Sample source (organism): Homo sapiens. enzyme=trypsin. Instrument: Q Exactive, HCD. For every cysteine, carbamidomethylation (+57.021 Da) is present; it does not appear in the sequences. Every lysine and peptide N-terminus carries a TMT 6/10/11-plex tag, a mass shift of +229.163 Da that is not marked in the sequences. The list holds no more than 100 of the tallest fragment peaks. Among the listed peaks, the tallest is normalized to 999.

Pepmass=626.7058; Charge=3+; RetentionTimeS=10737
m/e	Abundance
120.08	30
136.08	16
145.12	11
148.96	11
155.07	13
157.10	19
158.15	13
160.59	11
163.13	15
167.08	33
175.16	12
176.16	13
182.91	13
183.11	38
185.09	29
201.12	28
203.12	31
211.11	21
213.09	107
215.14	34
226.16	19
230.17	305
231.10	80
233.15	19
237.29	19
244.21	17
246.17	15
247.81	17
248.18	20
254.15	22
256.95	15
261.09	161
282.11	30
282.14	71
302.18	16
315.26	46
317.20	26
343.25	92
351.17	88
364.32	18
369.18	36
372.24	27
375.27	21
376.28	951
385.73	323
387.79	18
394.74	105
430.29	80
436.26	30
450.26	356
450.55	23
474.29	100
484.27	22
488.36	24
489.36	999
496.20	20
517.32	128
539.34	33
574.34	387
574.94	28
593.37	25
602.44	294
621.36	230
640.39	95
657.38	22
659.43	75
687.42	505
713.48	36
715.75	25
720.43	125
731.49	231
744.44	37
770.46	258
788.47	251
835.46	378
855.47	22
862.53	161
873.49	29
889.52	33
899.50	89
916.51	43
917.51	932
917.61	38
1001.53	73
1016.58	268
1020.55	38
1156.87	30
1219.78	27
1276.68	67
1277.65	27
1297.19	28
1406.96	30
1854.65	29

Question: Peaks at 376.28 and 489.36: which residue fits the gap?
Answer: Subtraction gives 113.08, which matches the residue mass of leucine or isoleucine (L/I) (113.08).

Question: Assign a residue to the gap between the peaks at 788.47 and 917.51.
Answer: The gap comes to 129.04. The residue that fits is glutamate (E), residue mass 129.04.

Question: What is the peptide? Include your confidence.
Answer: SLSGLTEVMEILK
Posterior probability: 99%
Alternatives: none close

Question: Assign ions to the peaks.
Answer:
ion	m/z
y2	489.36
y1	376.28
b7	917.51
b5	687.42
b4	574.34
whole tag	230.17
y3	602.44
b8	1016.58
b6-H2O	770.46
b6	788.47
y4	731.49
y5	862.53
ME internal	261.09
b3	517.32
TE-H2O internal	213.09
b7-H2O	899.50
TE internal	231.10
b2	430.29
a5	659.43
b10	1276.68
LS-H2O internal	183.11
y4-H2O	713.48
LT internal	215.14
a7	889.52
LS internal	201.12
b1	317.20

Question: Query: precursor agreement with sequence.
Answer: The computed m/z is 626.7056; the error is therefore +0.3 ppm.

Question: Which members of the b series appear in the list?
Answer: b1, b2, b3, b4, b5, b6, b7, b8 and b10.

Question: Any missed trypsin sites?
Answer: It has none.